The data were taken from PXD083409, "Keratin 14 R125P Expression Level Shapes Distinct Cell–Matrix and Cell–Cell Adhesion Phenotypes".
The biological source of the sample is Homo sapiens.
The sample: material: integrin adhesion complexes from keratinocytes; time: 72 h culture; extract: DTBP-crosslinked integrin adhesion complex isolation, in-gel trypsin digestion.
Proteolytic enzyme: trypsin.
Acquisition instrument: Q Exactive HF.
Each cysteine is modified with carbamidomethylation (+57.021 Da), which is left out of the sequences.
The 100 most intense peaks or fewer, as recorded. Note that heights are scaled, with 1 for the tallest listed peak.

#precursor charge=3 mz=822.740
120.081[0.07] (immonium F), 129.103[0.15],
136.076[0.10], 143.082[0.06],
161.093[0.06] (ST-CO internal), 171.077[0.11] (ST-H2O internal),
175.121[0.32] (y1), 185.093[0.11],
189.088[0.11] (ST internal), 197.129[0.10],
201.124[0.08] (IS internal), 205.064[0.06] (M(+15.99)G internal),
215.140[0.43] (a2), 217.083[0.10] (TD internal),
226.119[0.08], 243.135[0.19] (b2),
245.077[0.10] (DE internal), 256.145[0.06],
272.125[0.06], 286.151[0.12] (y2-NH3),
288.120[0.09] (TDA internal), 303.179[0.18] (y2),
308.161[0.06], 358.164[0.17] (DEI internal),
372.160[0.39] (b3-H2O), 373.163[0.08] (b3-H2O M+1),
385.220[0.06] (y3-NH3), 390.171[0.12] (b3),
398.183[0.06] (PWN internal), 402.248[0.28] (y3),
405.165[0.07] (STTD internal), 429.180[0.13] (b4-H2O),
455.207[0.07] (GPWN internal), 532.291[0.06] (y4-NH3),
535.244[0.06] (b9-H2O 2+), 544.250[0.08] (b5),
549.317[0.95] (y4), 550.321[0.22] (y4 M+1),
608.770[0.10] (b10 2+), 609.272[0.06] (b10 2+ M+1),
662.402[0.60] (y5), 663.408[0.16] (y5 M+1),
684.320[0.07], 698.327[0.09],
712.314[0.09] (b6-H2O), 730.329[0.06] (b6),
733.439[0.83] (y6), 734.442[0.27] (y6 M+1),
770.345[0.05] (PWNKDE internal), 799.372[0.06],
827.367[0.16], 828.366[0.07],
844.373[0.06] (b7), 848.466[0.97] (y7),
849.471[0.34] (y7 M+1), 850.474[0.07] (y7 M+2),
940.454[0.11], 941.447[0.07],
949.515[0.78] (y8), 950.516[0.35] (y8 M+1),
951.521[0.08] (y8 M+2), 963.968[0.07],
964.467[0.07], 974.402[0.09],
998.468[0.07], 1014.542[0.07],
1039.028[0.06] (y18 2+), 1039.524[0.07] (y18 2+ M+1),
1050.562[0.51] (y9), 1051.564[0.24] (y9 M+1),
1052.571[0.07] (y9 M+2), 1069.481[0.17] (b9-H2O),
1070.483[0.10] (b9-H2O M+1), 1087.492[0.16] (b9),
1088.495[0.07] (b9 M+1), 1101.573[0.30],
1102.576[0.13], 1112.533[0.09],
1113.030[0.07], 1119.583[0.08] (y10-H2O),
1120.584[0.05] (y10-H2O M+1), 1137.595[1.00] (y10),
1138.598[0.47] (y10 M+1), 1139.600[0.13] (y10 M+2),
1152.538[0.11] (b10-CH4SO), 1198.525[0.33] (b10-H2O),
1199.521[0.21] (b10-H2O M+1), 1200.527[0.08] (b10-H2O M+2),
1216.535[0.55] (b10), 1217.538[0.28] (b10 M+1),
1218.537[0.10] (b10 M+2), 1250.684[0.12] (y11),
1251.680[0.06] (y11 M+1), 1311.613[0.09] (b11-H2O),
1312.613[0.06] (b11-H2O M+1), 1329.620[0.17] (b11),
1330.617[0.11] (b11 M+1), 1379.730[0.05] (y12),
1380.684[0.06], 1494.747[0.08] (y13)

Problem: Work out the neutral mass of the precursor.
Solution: In daltons, 2465.198, from (m/z − 1.00728) × 3.

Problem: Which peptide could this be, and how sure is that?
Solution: ELM(+15.99)GPWNKDEISTTDAIFVQR, firm